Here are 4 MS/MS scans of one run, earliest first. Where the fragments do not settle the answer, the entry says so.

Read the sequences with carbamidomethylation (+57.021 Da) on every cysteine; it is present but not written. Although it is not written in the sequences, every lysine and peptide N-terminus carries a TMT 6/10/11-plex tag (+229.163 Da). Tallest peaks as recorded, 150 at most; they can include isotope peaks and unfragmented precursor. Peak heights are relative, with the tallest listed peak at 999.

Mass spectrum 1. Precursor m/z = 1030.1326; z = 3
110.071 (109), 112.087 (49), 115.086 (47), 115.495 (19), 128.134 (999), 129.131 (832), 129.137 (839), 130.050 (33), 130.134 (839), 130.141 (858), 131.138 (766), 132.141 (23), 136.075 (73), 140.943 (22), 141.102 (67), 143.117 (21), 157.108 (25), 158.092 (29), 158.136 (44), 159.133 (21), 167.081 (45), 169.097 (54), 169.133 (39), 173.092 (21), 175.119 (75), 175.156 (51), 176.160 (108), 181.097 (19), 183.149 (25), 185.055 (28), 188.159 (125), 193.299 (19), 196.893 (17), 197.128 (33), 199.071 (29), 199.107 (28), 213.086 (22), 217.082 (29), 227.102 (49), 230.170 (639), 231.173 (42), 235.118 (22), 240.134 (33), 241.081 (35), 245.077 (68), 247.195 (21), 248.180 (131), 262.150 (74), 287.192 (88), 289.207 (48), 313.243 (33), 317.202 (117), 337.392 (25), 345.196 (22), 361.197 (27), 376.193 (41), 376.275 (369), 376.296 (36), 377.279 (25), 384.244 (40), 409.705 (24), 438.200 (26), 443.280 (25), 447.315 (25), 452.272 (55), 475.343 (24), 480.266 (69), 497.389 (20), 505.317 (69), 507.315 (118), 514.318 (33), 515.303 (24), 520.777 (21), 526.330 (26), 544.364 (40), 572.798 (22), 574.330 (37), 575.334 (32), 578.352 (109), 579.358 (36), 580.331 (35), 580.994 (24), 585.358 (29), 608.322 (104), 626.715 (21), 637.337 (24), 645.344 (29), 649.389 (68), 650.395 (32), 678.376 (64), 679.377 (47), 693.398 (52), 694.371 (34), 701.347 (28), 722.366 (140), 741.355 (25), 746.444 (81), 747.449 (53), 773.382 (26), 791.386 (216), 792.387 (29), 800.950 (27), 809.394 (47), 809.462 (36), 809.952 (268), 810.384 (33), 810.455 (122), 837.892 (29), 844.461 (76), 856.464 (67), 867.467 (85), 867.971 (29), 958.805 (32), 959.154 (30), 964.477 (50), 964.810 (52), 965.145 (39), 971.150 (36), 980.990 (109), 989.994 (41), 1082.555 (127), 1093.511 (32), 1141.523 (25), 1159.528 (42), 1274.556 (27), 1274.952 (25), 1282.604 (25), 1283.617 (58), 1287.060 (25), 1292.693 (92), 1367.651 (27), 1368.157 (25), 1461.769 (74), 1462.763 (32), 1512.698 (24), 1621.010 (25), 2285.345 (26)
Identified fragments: 376.28 -> y1, 505.32 -> y2, 693.40 -> y4, 856.46 -> y5, 1082.56 -> y7, 1292.69 -> y9, 809.95 -> y12++, 867.47 -> y13++, 317.20 -> b1, 480.27 -> b2, 608.32 -> b3, 722.37 -> b4, 809.39 -> b5, 800.95 -> y12-H2O++, 791.39 -> b5-H2O, 289.21 -> a1, 452.27 -> a2, 580.33 -> a3, 694.37 -> a4, 112.09 -> R-NH3 immonium, 136.08 -> Y immonium, 230.17 -> cleaved tag, 128.13 -> tag reporter, 129.13 -> tag reporter, 129.14 -> tag reporter, 130.13 -> tag reporter, 130.14 -> tag reporter, 131.14 -> tag reporter, 132.14 -> tag reporter iso1, 231.17 -> cleaved tag iso1, 377.28 -> y1 iso1, 792.39 -> b5-H2O iso1, 810.46 -> y12++ iso1, 867.97 -> y13++ iso1
Candidate: SYQNSPS[Phospho]S[Phospho]DDGIRPLPEYSTEK
How sure: low
Not ruled out: SYQNS[Phospho]PS[Phospho]SDDGIRPLPEYSTEK [very low]; SYQNS[Phospho]PSS[Phospho]DDGIRPLPEYSTEK [very low]
Protein match: Mediator of RNA polymerase II transcription subunit 1 (MED1, Q15648)

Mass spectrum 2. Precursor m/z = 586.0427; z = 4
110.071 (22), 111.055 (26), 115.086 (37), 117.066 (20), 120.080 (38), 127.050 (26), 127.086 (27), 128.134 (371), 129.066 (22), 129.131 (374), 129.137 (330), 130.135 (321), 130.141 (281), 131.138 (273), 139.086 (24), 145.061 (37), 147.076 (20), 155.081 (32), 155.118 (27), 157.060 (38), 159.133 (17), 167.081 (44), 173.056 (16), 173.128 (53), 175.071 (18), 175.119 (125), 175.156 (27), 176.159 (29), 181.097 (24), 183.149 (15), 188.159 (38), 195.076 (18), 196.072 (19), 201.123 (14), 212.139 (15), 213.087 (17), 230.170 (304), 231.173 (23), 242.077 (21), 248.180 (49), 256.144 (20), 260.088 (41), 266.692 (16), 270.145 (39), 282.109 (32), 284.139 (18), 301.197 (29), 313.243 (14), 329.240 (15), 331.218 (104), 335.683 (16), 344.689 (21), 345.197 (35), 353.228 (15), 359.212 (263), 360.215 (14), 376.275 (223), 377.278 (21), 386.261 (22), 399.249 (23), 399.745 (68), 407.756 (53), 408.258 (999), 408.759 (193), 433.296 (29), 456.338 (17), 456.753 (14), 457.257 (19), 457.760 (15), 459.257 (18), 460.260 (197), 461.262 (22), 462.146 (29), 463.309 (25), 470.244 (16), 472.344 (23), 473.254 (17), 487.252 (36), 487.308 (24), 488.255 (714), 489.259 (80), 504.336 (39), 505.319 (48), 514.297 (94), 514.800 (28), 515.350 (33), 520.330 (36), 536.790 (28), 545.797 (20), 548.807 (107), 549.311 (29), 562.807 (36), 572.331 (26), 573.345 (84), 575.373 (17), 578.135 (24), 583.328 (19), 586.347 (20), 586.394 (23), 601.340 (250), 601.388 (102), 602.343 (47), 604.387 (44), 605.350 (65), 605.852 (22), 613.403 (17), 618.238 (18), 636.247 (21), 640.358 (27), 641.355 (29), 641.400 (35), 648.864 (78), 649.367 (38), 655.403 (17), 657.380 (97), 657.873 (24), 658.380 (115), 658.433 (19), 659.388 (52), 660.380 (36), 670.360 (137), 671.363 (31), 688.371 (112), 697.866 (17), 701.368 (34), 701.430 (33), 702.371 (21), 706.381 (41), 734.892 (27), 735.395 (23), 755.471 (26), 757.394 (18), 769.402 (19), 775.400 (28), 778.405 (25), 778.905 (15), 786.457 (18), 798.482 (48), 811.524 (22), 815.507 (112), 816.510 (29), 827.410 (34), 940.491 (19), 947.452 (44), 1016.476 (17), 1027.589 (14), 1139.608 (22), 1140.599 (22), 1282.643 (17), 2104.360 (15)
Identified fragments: 175.12 -> y1, 266.69 -> y2++, 815.51 -> y4, 408.26 -> y4++, 1027.59 -> y6, 514.30 -> y6++, 359.21 -> b1, 488.26 -> b2, 601.34 -> b3, 688.37 -> b4, 775.40 -> b5, 947.45 -> b7, 515.35 -> y2-NH3, 701.43 -> y3-NH3, 798.48 -> y4-NH3, 399.75 -> y4-NH3++, 457.26 -> y5-NH3++, 548.81 -> y7-H3PO4++, 605.35 -> y8-H3PO4++, 648.86 -> y9-H3PO4++, 706.38 -> y10-H3PO4++, 734.89 -> y11-H3PO4++, 778.41 -> y12-H3PO4++, 470.24 -> b2-H2O, 583.33 -> b3-H2O, 670.36 -> b4-H2O, 757.39 -> b5-H2O, 1016.48 -> b8-H2O, 331.22 -> a1, 460.26 -> a2, 573.35 -> a3, 660.38 -> a4, 117.07 -> internal SG-CO, 127.05 -> internal SG-H2O, 145.06 -> internal SG, 147.08 -> internal SS-CO, 157.06 -> internal SS-H2O, 173.06 -> internal GD, 173.13 -> internal LS-CO, 175.07 -> internal SS, 201.12 -> internal LS, 213.09 -> internal PD, 242.08 -> internal SGD-H2O, 256.14 -> internal PW-CO, 260.09 -> internal SGD, 284.14 -> internal PW, 641.40 -> internal PWK, 230.17 -> cleaved tag, 128.13 -> tag reporter, 129.13 -> tag reporter, 129.14 -> tag reporter, 130.14 -> tag reporter, 130.14 -> tag reporter, 131.14 -> tag reporter, 231.17 -> cleaved tag iso1, 360.22 -> b1 iso1, 408.76 -> y4++ iso1, 457.76 -> y5-NH3++ iso1, 461.26 -> a2 iso1, 489.26 -> b2 iso1, 514.80 -> y6++ iso1, 549.31 -> y7-H3PO4++ iso1, 602.34 -> b3 iso1, 605.85 -> y8-H3PO4++ iso1, 649.37 -> y9-H3PO4++ iso1, 671.36 -> b4-H2O iso1, 735.40 -> y11-H3PO4++ iso1, 778.91 -> y12-H3PO4++ iso1, 816.51 -> y4 iso1
Candidate: EELSSGDSLS[Phospho]PDPWKR
How sure: high
Mods: phosphorylation on S10; Precursor error: +0.5 ppm; Protein match: Afadin (AFDN, P55196); Order not shown by the fragments: G6-D7, S8-S10, P11-D12, P13-W14

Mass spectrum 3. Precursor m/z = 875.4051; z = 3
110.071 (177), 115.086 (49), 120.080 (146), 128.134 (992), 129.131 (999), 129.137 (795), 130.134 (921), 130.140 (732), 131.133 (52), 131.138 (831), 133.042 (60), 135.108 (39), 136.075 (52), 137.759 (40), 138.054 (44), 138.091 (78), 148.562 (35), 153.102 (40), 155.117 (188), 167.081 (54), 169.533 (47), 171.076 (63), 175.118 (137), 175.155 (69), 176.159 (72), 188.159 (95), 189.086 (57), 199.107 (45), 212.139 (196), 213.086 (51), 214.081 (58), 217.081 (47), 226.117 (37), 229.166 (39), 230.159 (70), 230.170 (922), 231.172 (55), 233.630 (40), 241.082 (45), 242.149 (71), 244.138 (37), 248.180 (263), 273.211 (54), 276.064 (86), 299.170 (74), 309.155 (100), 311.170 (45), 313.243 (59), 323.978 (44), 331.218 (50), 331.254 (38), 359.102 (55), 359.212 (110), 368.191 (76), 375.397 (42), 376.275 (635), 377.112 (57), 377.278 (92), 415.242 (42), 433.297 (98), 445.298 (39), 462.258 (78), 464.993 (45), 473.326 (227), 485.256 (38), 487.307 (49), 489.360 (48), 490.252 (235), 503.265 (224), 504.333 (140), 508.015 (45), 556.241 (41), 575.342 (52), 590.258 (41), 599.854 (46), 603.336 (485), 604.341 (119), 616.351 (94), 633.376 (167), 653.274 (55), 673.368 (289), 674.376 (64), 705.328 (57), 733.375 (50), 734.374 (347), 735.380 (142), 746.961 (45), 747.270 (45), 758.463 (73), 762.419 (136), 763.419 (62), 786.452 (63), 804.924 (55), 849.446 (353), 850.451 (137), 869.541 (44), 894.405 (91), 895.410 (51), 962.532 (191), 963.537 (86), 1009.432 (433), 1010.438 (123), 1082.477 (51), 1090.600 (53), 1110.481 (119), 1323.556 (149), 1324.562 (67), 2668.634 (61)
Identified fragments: 376.28 -> y1, 504.33 -> y2, 633.38 -> y3, 762.42 -> y4, 849.45 -> y5, 962.53 -> y6, 1090.60 -> y7, 359.21 -> b1, 490.25 -> b2, 603.34 -> b3, 734.37 -> b4, 894.41 -> b5, 1009.43 -> b6, 1110.48 -> b7, 487.31 -> y2-NH3, 616.35 -> y3-NH3, 1323.56 -> b10-H3PO4, 331.22 -> a1, 462.26 -> a2, 575.34 -> a3, 359.10 -> internal CDT-H2O, 377.11 -> internal CDT, 133.04 -> C(cam) immonium, 230.17 -> cleaved tag, 128.13 -> tag reporter, 129.13 -> tag reporter, 129.14 -> tag reporter, 130.13 -> tag reporter, 130.14 -> tag reporter, 131.13 -> tag reporter, 131.14 -> tag reporter, 231.17 -> cleaved tag iso1, 377.28 -> y1 iso1, 604.34 -> b3 iso1, 735.38 -> b4 iso1, 763.42 -> y4 iso1, 850.45 -> y5 iso1, 895.41 -> b5 iso1, 963.54 -> y6 iso1, 1010.44 -> b6 iso1, 1324.56 -> b10-H3PO4 iso1
Candidate: EMLMCDTS[Phospho]GSIQLSEEQK
How sure: medium
Not ruled out: EMLMCDTSGS[Phospho]IQLSEEQK [very low]
Protein match: Rac GTPase-activating protein 1 (RACGAP1, Q9H0H5)

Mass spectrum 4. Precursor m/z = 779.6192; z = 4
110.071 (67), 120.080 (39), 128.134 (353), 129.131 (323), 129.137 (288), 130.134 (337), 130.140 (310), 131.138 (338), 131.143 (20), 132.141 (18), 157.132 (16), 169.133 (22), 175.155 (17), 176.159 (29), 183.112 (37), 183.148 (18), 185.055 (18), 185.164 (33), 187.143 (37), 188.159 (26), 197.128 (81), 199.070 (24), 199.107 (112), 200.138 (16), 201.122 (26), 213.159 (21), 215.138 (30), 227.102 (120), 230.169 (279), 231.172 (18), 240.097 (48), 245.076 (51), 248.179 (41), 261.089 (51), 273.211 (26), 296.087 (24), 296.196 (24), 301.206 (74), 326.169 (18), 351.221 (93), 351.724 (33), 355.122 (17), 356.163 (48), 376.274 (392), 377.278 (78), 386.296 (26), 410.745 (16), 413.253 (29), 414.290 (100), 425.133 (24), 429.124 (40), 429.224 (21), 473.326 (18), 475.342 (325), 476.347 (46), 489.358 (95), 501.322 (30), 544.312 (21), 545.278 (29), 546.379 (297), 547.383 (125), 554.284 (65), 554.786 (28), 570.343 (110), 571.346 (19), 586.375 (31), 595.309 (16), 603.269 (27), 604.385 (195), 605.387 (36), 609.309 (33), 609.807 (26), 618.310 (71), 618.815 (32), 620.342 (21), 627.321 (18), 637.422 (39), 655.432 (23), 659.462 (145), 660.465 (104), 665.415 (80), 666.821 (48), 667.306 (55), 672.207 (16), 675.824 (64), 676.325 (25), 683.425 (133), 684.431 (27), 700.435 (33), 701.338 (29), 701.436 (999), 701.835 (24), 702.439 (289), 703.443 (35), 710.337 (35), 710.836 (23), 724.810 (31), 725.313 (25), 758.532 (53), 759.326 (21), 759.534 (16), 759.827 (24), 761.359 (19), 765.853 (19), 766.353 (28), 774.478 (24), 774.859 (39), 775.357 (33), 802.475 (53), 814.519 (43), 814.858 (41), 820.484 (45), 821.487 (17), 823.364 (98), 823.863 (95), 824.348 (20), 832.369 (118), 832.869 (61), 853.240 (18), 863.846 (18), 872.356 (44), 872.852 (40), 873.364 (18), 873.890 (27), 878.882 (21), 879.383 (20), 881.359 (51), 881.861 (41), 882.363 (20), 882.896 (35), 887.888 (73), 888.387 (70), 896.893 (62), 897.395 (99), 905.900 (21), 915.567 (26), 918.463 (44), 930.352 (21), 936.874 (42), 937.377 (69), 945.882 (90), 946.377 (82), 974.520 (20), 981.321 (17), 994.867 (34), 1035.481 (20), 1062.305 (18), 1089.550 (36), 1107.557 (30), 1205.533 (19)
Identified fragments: 376.27 -> y1, 475.34 -> y2, 604.39 -> y3, 701.44 -> y4, 351.22 -> y4++, 814.52 -> y5, 915.57 -> y6, 301.21 -> b1, 414.29 -> b2, 501.32 -> b3, 918.46 -> b6, 1205.53 -> b9, 603.27 -> b9++, 667.31 -> b10++, 724.81 -> b11++, 930.35 -> b14++, 994.87 -> b15++, 586.38 -> y3-H2O, 570.34 -> b4-H3PO4, 683.43 -> b5-H3PO4, 820.48 -> b6-H3PO4, 410.75 -> b6-H3PO4++, 1107.56 -> b9-H3PO4, 554.28 -> b9-H3PO4++, 618.31 -> b10-H3PO4++, 675.82 -> b11-H3PO4++, 759.33 -> b12-H3PO4++, 881.36 -> b14-H3PO4++, 945.88 -> b15-H3PO4++, 273.21 -> a1, 386.30 -> a2, 473.33 -> a3, 183.11 -> internal LS-H2O, 185.16 -> internal VL-CO, 187.14 -> internal LT-CO, 197.13 -> internal LT-H2O, 199.11 -> internal PE-CO, 201.12 -> internal LS, 213.16 -> internal VL, 215.14 -> internal LT, 227.10 -> internal PE, 245.08 -> internal ED, 326.17 -> internal PEV, 110.07 -> H immonium, 230.17 -> cleaved tag, 128.13 -> tag reporter, 129.13 -> tag reporter, 129.14 -> tag reporter, 130.13 -> tag reporter, 130.14 -> tag reporter, 131.14 -> tag reporter, 131.14 -> tag reporter, 132.14 -> tag reporter iso1, 231.17 -> cleaved tag iso1, 351.72 -> y4++ iso1, 377.28 -> y1 iso1, 476.35 -> y2 iso1, 554.79 -> b9-H3PO4++ iso1, 571.35 -> b4-H3PO4 iso1, 605.39 -> y3 iso1, 618.82 -> b10-H3PO4++ iso1, 676.33 -> b11-H3PO4++ iso1, 684.43 -> b5-H3PO4 iso1, 702.44 -> y4 iso1, 703.44 -> y4 iso2, 725.31 -> b11++ iso1, 759.83 -> b12-H3PO4++ iso1, 821.49 -> b6-H3PO4 iso1, 881.86 -> b14-H3PO4++ iso1, 882.36 -> b14-H3PO4++ iso2, 946.38 -> b15-H3PO4++ iso1
Candidate: ALSS[Phospho]LHGDDQDS[Phospho]EDEVLTIPEVK
How sure: fairly high
Mods: phosphorylation on S4 and phosphorylation on S12; Precursor error: +0.8 ppm; Protein match: Cation-independent mannose-6-phosphate receptor (IGF2R, P11717); Order not shown by the fragments: S4-H6, G7-D9, S12-D14, V16-L17

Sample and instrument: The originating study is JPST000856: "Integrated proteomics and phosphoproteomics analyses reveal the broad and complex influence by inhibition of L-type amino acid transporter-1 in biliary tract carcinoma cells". Taxon: Homo sapiens. Conditions of this sample: strain: KKU-213; material: biliary tract cancer cells; extract: IMAC phosphopeptide enrichment. The digest was prepared with trypsin. Note that the instrument was Q Exactive.